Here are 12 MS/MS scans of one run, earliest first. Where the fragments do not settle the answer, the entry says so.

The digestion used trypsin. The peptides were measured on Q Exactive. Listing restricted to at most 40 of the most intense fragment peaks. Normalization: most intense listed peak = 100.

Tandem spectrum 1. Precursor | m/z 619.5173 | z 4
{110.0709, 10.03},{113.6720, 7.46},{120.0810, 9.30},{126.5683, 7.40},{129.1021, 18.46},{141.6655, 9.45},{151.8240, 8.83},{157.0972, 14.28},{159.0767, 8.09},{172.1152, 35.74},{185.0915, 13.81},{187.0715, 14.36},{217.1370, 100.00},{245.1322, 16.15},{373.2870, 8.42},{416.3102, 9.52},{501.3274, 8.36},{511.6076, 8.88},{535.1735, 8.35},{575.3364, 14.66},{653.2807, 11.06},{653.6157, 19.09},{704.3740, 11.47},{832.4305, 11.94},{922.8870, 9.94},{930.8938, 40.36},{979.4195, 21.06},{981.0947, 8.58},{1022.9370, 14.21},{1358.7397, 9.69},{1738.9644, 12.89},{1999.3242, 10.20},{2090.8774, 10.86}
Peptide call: MLADSPPQDH(cam)SC(cam)C(cam)SGALYHGSK, probability 0.25; MLADSPPQD(cam)HSC(cam)C(cam)SGALYHGSK, probability 0.10; anything else, probability 0.65
Positional isomers that this scan does not fully resolve.
Explained peaks (best match): a2 = 217.14 | y16(2+) = 930.89 | y17(2+) = 979.42 | y17(3+) M+1 = 653.62 | y1-18 = 129.10 | b2 = 245.13 | int. AD = 187.07 | int. SP-28 = 157.10 | y18(2+) = 1022.94 | int. SP = 185.09 | y8 = 832.43 | y6 = 704.37 | y17(3+) = 653.28 | imm. H = 110.07 | int. AD-28 = 159.08

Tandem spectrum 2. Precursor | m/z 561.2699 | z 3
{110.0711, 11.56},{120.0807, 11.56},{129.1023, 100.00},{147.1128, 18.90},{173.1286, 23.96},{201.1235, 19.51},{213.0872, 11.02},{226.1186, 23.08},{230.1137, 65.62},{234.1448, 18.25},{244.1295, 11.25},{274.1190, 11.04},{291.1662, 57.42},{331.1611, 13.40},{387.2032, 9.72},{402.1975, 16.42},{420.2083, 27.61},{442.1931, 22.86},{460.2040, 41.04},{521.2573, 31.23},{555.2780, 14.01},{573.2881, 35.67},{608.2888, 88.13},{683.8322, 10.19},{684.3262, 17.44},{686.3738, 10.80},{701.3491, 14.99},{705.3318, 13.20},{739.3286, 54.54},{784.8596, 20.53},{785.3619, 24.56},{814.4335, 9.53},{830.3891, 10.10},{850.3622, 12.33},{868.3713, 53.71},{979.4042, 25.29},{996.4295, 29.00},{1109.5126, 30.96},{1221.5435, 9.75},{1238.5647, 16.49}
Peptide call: ISDKELQEMSTEGSK, probability 0.99
Explained peaks: y1-18 = 129.10 | y6 = 608.29 | y3 = 291.17 | y7 = 739.33 | y8 = 868.37 | int. SDKE = 460.20 | b5 = 573.29 | y5 = 521.26 | y10 = 1109.51 | y9 = 996.43 | y4 = 420.21 | y9-17 = 979.40 | y14(2+) M+1 = 785.36 | a2 = 173.13 | y14(2+) = 784.86 | b2 = 201.12 | y1 = 147.11 | y2 = 234.14 | y11 = 1238.56 | y4-18 = 402.20 | b5-18 = 555.28 | int. SDK = 331.16 | y8-18 = 850.36 | int. DK = 244.13 | b6 = 686.37 | y12(2+) = 683.83 | b7 = 814.43

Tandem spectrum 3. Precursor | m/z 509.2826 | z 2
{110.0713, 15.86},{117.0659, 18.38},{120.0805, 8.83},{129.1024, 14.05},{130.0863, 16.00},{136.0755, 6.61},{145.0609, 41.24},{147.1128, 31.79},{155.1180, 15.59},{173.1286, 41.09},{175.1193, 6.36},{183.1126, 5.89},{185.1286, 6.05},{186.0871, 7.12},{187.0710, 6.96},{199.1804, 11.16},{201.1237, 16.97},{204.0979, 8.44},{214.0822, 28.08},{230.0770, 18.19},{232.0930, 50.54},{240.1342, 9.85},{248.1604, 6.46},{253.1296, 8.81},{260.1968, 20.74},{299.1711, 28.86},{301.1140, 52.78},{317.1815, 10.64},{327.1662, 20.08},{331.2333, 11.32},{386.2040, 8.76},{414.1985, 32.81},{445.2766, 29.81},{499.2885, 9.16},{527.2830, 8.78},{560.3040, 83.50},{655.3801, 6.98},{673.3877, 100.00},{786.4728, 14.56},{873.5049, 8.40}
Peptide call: SGSLLN(deam)NAIK, probability 0.95
Explained peaks: y6 = 673.39 | y5 = 560.30 | int. N(deam)NA = 301.11 | b3 = 232.09 | b2 = 145.06 | int. SL-28 = 173.13 | int. LN(deam)NA = 414.20 | y1 = 147.11 | y4 = 445.28 | int. NAI = 299.17 | b3-18 = 214.08 | y2 = 260.20 | b4-18 = 327.17 | a2 = 117.07 | int. N(deam)N = 230.08 | int. SL = 201.12 | y1-17 = 130.09 | y7 = 786.47 | y1-18 = 129.10 | y3 = 331.23 | a3 = 204.10 | y8 = 873.50 | int. NA = 186.09 | int. AI = 185.13 | int. SL-18 = 183.11

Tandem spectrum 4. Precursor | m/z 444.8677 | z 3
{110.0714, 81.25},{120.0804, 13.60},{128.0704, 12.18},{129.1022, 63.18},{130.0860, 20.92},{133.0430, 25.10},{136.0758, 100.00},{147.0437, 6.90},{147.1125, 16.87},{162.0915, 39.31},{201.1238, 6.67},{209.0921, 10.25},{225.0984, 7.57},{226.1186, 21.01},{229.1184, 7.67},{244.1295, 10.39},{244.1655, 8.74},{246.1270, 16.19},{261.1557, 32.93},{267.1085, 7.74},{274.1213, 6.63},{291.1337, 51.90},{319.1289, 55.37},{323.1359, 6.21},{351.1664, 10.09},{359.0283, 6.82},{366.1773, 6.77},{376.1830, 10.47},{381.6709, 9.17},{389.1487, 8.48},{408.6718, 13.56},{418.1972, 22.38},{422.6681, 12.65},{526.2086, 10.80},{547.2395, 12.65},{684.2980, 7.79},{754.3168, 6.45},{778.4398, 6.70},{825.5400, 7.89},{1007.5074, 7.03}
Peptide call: (+26)-YEVEHC(cam)LDNK, probability 0.90
Explained peaks: imm. Y = 136.08 | imm. H = 110.07 | y1-18 = 129.10 | b2 = 319.13 | a2 = 291.13 | a1 = 162.09 | y2 = 261.16 | imm. C(cam) = 133.04 | b3 = 418.20 | y1-17 = 130.09 | y1 = 147.11 | int. C(cam)L-28 = 246.13 | b6(2+) = 422.67 | b4 = 547.24 | int. VEHC(cam) = 526.21 | y3 = 376.18 | y2-17 = 244.13 | int. C(cam)LD = 389.15 | b5 = 684.30 | int. EH = 267.11 | int. EV = 229.12 | int. VEH = 366.18 | int. EV-28 = 201.12 | int. C(cam)L = 274.12

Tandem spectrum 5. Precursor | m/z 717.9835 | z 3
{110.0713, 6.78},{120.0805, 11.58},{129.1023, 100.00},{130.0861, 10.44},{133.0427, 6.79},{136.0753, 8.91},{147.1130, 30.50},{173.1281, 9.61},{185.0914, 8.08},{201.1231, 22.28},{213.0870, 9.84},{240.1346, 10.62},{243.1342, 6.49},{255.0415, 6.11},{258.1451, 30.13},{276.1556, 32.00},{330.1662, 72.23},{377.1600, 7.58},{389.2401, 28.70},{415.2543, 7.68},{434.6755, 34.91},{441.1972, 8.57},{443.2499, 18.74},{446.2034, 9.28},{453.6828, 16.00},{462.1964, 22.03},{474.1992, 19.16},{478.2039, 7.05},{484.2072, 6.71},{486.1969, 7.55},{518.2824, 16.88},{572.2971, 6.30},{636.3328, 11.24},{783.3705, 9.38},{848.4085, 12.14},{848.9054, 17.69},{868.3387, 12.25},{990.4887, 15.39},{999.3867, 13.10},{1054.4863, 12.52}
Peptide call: DDKHEQDMVN(deam)GVM(ox)FNVEK, probability 0.90
Explained peaks: y1-18 = 129.10 | b7(2+) = 434.68 | y2 = 276.16 | y1 = 147.11 | y2-18 = 258.15 | int. QDMV = 474.20 | y9-64 = 990.49 | b8 = 999.39 | y9 = 1054.49 | b7 = 868.34 | imm. F = 120.08 | y5 = 636.33 | y1-17 = 130.09 | y6 = 783.37 | b6(2+) = 377.16 | b4-18 = 478.20 | imm. H = 110.07

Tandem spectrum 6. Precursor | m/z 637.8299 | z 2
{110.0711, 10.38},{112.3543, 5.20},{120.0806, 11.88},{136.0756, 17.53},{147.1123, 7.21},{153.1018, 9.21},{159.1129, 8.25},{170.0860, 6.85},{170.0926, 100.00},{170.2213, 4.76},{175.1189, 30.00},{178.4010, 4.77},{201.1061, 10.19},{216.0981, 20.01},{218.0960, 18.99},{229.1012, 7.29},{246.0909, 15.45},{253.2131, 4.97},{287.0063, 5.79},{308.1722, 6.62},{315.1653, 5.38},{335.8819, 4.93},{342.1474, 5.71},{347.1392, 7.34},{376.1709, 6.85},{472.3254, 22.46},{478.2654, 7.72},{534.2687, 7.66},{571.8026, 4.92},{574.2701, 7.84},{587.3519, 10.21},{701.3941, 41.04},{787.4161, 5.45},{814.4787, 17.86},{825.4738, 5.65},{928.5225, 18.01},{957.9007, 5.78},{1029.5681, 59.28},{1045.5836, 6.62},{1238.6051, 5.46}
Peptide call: (cam)-GMTNINDALLR, probability 0.60; GM(cam)TNINDALLR, probability 0.10; anything else, probability 0.30
Positional isomers that this scan does not fully resolve.
Explained peaks (best match): y9 = 1029.57 | y6 = 701.39 | y1 = 175.12 | y4 = 472.33 | int. TN = 216.10 | a2 = 218.10 | y8 = 928.52 | y7 = 814.48 | b2 = 246.09 | y5 = 587.35 | b5 = 574.27 | b3 = 347.14 | y10-18(2+) = 571.80

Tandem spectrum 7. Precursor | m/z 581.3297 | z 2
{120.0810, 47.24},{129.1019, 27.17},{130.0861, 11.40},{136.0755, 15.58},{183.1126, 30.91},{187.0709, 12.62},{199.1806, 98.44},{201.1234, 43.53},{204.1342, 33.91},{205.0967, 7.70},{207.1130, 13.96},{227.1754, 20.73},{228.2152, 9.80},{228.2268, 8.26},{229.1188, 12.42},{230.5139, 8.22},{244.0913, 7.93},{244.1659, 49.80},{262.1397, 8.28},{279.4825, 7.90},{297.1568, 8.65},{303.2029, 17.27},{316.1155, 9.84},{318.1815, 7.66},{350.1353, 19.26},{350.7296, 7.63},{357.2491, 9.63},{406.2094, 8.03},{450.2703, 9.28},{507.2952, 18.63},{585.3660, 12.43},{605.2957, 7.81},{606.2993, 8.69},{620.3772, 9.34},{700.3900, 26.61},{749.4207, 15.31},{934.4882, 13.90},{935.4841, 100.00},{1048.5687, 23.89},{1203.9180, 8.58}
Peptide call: no reliable match

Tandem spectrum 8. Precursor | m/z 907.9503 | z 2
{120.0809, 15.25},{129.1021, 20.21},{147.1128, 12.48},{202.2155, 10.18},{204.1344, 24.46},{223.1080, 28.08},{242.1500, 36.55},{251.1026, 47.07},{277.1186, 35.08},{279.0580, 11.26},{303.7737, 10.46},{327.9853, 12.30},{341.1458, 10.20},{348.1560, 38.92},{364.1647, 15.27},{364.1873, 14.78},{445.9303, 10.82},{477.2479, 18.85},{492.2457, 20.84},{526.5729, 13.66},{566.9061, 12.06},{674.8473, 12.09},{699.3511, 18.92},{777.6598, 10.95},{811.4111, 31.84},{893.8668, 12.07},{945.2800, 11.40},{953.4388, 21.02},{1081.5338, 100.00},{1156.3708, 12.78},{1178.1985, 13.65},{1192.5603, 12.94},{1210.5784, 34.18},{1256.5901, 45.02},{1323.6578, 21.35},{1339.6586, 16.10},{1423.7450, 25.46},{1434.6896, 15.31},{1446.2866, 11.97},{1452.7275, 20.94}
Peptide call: SYIQLEPVADTVIC(cam)GK + a sodium ion in place of a proton (+21.982 Da) (site open), probability 0.90
Explained peaks: y10 = 1081.53 | b2 = 251.10 | int. IQ = 242.15 | y11 = 1210.58 | a2 = 223.11 | y2 = 204.13 | y12 = 1323.66 | b4 = 492.25 | y1-18 = 129.10 | y4 = 477.25 | y3 = 364.16 | b3 = 364.19 | y11-18 = 1192.56 | y1 = 147.11

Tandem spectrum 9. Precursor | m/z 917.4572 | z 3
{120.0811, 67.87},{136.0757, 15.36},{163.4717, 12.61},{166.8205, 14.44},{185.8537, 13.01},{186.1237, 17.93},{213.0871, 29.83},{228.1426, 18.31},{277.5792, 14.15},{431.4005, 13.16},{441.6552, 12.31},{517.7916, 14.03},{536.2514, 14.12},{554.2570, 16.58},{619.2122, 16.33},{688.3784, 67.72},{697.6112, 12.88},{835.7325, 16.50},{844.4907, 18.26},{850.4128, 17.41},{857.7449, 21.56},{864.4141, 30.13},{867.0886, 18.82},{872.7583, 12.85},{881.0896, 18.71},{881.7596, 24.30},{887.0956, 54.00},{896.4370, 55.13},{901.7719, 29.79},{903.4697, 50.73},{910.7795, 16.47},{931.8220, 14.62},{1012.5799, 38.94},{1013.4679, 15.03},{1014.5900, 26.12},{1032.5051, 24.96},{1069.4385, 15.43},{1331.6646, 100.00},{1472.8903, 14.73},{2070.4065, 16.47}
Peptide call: APGNVDAYEIQFIPTTEGASPPFTAR with an M+1 precursor, probability 0.60; anything else, probability 0.40
Explained peaks: y13 = 1331.66 | imm. F = 120.08 | y6 = 688.38 | y9 = 903.47 | y10 = 1032.51 | b6 = 554.26 | imm. Y = 136.08 | b10-17 = 1013.47 | b6-18 = 536.25

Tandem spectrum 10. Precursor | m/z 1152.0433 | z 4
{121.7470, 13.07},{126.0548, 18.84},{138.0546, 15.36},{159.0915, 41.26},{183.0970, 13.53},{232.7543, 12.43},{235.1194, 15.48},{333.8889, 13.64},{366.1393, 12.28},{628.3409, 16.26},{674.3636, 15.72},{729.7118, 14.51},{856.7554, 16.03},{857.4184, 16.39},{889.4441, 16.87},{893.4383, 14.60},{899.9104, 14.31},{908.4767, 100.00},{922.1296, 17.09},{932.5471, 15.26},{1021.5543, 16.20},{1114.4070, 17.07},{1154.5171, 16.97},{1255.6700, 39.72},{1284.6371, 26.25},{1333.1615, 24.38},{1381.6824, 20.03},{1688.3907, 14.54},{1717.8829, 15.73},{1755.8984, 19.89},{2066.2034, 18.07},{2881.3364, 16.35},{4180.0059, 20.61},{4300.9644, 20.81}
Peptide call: LEGDSLIHC(cam)EADNSWNPPPPTC(cam)ELN(deam)GC(cam)LGLPHIPHALWER with an M+2 precursor, probability 0.60; anything else, probability 0.40
Explained peaks: y7 = 908.48 | imm. W = 159.09 | y10 = 1255.67 | y22(2+) = 1284.64 | y23(2+) = 1333.16 | y24(2+) = 1381.68 | y15 = 1755.90 | b10 = 1154.52 | y10(2+) = 628.34 | y8 = 1021.55 | y22(3+) = 856.76 | y5 = 674.36 | int. PH = 235.12

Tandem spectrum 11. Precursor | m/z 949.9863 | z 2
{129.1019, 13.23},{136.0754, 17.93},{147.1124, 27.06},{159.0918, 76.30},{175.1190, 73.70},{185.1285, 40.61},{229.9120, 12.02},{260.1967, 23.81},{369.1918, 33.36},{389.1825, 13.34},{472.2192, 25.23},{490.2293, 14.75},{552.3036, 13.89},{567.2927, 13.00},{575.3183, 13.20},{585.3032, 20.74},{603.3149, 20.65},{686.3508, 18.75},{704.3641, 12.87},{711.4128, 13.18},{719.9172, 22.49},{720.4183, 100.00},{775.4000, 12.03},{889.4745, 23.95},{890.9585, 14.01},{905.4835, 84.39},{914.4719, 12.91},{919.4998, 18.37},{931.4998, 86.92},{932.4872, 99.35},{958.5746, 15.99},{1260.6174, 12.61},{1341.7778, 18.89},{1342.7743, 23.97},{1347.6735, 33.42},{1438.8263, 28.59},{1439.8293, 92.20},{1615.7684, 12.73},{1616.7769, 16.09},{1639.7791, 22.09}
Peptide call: ALVEQVDQLLTDYEIK with a sodium ion in place of a proton (+21.982 Da) (unlocalised), probability 0.40; anything else, probability 0.60
Explained peaks: b2 = 185.13 | b12 = 1347.67 | y1 = 147.11 | y2 = 260.20 | b14 = 1639.78 | imm. Y = 136.08 | y13 M+1 = 1616.78 | y4 = 552.30 | y1-18 = 129.10 | y15(2+) = 914.47 | y13 = 1615.77

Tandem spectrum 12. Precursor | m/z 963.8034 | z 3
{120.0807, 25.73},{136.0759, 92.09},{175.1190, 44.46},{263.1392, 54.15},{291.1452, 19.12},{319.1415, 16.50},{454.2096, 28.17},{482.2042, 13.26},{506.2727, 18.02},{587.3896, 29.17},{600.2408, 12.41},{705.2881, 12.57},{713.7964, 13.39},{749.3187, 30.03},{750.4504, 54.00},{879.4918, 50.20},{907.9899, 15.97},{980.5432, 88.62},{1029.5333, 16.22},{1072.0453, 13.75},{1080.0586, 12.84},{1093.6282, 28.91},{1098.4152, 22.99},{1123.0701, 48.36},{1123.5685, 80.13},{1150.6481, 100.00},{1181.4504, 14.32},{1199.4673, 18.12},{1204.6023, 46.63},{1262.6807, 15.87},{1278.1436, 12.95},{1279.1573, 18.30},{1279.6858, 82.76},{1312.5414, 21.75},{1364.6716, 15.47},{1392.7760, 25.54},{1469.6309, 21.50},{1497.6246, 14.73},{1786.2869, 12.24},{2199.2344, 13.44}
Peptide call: YGGGFYSTQDTINAIEGLTEYSLLVR with a sodium ion in place of a proton (+21.982 Da); the site is not settled, probability 0.90
Explained peaks: y10 = 1150.65 | imm. Y = 136.08 | y8 = 980.54 | y11 = 1279.69 | y20(2+) M+1 = 1123.57 | y6 = 750.45 | y7 = 879.49 | y20(2+) = 1123.07 | y21(2+) = 1204.60 | y1 = 175.12 | y5 = 587.39 | y9 = 1093.63 | a5 = 454.21 | imm. F = 120.08 | y12 = 1392.78 | b10 = 1098.42 | b12 = 1312.54 | a14 = 1469.63 | b11 = 1199.47 | int. GGGF = 319.14 | b14 = 1497.62 | b11-18 = 1181.45 | b5 = 482.20 | y22(2+) = 1278.14